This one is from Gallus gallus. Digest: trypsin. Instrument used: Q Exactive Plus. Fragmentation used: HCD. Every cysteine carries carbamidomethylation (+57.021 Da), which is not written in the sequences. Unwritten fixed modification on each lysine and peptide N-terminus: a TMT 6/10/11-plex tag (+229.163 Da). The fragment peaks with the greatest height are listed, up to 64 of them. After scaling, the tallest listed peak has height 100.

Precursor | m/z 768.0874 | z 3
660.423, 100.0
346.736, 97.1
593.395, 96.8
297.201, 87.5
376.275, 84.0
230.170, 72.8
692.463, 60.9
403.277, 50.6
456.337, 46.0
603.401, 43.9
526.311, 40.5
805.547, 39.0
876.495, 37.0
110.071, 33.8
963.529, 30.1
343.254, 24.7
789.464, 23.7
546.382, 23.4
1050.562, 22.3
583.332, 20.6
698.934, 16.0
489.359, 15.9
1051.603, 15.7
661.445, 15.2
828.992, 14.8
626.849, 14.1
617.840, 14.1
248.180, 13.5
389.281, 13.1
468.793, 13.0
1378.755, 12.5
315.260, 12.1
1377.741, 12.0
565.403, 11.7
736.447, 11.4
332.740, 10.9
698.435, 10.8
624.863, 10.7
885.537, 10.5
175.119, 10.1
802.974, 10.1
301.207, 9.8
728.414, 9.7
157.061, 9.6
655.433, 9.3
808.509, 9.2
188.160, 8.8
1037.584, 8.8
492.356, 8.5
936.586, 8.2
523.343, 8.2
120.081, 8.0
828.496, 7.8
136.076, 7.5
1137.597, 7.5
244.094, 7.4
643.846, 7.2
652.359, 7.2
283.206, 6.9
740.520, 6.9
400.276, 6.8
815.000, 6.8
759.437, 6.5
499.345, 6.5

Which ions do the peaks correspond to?
- 376.28: y(1)
- 489.36: y(2)
- 546.38: y(3)
- 603.40: y(4)
- 660.42: y(5)
- 789.46: y(6)
- 876.50: y(7)
- 963.53: y(8)
- 1050.56: y(9)
- 1137.60: y(10)
- 343.25: b(1)
- 456.34: b(2)
- 593.40: b(3)
- 297.20: b(3)++
- 692.46: b(4)
- 346.74: b(4)++
- 805.55: b(5)
- 403.28: b(5)++
- 936.59: b(6)
- 468.79: b(6)++
- 526.31: b(7)++
- 583.33: b(8)++
- 626.85: b(9)++
- 617.84: b(9)-H2O++
- 315.26: a(1)
- 565.40: a(3)
- 244.09: int EGG
- 110.07: H immonium
- 230.17: intact tag

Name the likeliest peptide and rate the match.
LIHVIMDNSSSSEGGGLK
Confidence: 99%
Likely co-fragmented peptide: AVVNDATIFK [z=2] - b(2) 400.28, b(3) 499.35, y(2) 523.34, b(5) 728.41, y(5) 808.51, y(7) 1037.58